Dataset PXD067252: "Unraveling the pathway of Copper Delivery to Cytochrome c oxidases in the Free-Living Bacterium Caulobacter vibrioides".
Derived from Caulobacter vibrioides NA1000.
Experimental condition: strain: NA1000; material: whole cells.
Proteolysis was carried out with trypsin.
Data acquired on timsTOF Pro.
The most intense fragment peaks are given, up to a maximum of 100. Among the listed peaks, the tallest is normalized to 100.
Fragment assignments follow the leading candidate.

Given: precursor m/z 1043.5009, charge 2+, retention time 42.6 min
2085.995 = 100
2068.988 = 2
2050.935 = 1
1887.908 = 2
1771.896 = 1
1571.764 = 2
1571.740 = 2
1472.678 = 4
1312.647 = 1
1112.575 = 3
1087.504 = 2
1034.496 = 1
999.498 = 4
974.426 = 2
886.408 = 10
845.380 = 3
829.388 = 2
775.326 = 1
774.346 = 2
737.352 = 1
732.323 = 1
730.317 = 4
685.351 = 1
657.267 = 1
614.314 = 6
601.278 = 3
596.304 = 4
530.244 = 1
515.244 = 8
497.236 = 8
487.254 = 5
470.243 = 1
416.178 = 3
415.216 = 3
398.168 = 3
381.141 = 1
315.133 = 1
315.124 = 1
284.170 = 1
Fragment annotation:
284.170: y2
415.216: y3
530.244: y4
601.278: y5
730.317: y6
829.388: y7
886.408: y8
999.498: y9
1112.575: y10
1312.647: y12
1472.678: y13
1571.764: y14
1771.896: y16
315.133: b3
416.178: b4
515.244: b5
614.314: b6
774.346: b7
845.380: b8
974.426: b9
1087.504: b10
398.168: b4-H2O
497.236: b5-H2O
596.304: b6-H2O
487.254: a5
1034.496: parent-H2O(2+)
2085.995: parent
Possible sequences:
#1 AQDTVVC(+57.02)AEILGVEADMHK, probability 0.99
Monoisotopic mass: 2084.9871 Da
Precursor error: +0.1 ppm
Backbone bonds with an ion: 15 of 18
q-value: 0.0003
Source protein: Deoxyhypusine synthase-like protein (CC_0359, Q9AB72)
Position in protein: 277-295
Species: Caulobacter vibrioides